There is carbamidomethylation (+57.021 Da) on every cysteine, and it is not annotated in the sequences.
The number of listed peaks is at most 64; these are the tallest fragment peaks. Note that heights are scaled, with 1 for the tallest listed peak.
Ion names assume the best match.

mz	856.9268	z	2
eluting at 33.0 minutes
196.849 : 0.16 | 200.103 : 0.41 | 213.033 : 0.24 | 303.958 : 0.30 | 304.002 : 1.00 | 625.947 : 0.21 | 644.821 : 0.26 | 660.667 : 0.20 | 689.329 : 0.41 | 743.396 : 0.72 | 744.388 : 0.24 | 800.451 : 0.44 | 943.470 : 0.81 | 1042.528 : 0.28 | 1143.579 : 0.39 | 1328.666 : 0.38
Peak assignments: y8 = 943.470; y6 = 743.396; b2 = 200.103; y10 = 1143.579; y12 = 1328.666; y9 = 1042.528
Hits:
1) AQANGQTVAEPQEEIK (0.90)
Mods: none
Elemental formula: C71H117N21O28
Calculated monoisotopic mass: 1711.8377 Da
Mass error: +0.8 ppm
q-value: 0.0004
Source protein: Metadherin a (mtdha, A0A2R8QJH1)
Organism: Danio rerio
Residues whose order the peaks leave open: A1-Q2, A3-N4, G5-Q6, A9-E10, P11-K16

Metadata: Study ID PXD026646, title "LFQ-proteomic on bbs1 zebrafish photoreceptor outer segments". Sample species: Danio rerio. The sample: material: photoreceptor outer segments (retina); genotype: bbs1 knockout; time: adult, 5 months; extract: sucrose gradient enriched outer segments. The protease used was trypsin. The instrument was Q Exactive HF, and the fragmentation method was HCD.